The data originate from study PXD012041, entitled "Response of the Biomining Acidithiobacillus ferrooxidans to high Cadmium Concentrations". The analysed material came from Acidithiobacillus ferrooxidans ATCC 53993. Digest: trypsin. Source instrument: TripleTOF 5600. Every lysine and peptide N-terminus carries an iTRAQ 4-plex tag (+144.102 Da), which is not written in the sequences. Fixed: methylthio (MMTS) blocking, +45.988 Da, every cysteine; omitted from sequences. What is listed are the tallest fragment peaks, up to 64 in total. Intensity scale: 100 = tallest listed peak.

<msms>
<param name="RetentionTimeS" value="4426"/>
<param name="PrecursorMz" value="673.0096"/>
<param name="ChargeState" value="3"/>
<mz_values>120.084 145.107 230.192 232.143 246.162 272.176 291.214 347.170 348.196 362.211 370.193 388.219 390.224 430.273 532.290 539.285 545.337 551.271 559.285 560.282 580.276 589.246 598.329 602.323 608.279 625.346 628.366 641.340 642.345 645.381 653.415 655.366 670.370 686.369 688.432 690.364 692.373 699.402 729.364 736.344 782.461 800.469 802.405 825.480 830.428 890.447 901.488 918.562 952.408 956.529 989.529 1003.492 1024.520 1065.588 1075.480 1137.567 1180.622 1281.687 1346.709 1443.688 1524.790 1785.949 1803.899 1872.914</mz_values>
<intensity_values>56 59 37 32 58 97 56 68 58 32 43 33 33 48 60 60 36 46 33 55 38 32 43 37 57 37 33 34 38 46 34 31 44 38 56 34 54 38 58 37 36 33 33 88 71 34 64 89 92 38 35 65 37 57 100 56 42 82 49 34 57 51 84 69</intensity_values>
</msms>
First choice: SDFGGQTDFTEQIRK
Probability: 0.99
Chemical formula: C82[13C]6H137N23[15N]2O29; Precursor error: -4.3 ppm; Intensity explained: 19%; Cleavages seen: 8 of 14; Order not shown by the fragments: F3-G5, T10-R14
Annotation: b8 952.41, y6 918.56, y9 1281.69, b2 347.17, b5 608.28, y1 291.21, y8 1180.62, b6 736.34, y9(2+) 641.34, y5-NH3 800.47, b1 232.14